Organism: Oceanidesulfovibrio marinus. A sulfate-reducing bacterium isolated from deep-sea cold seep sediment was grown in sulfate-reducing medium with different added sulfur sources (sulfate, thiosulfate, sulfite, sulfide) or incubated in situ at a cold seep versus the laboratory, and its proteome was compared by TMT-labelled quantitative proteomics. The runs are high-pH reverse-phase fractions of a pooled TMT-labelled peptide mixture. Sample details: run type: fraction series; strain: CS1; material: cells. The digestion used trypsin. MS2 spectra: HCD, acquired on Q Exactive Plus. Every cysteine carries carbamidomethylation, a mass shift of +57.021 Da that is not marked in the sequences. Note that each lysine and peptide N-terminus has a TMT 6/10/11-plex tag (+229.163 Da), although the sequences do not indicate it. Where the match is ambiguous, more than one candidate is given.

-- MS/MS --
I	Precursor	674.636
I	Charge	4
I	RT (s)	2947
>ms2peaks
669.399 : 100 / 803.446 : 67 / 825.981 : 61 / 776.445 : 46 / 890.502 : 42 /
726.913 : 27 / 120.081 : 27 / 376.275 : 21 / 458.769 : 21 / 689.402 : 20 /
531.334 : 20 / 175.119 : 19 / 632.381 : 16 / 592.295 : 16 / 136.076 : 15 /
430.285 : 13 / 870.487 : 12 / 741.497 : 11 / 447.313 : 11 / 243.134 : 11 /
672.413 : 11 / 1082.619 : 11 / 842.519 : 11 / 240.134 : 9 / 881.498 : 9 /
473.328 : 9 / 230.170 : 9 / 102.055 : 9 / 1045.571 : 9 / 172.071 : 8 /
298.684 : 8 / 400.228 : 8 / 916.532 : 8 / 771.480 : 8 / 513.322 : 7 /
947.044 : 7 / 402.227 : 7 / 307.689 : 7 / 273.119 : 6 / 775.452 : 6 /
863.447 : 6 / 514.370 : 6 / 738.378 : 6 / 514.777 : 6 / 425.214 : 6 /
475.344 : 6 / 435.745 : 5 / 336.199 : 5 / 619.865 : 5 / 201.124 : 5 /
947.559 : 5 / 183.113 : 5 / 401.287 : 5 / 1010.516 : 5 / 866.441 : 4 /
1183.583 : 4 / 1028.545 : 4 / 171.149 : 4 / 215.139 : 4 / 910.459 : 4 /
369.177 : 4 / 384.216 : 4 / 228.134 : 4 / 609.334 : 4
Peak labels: 669.399 y11++, 803.446 b6, 825.981 y14++, 776.445 y13++, 890.502 y15++, 726.913 y12++, 689.402 b5, 531.334 b3, 175.119 y1, 632.381 b4, 430.285 b2, 741.497 y6, 243.134 internal-LE, 1082.619 y9, 881.498 y15-H2O++, 230.170 whole tag, 102.055 imm(E), 1045.571 b8, 172.071 internal-GN, 916.532 b7, 513.322 b3-H2O, 947.044 y16++, 273.119 internal-TGN, 775.452 a6, 514.370 y4, 619.865 y10++, 201.124 internal-VT, 183.113 internal-VT-H2O, 401.287 y3, 1028.545 b8-NH3, 215.139 internal-LE-CO, 228.134 internal-NL
Proposed peptide: TVTTGNLEVVDVRPEDNLLIIR (prob. 99%)
Mods: only the fixed ones
Chemical formula: C115[13C]4H204N31[15N]O38
Monoisotopic mass: 2694.5119 Da
Share of listed intensity explained: 68%
Backbone bonds with an ion: 16 of 21
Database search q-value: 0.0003
From protein: Large ribosomal subunit protein uL3 (rplC, A0A6P1ZDV1)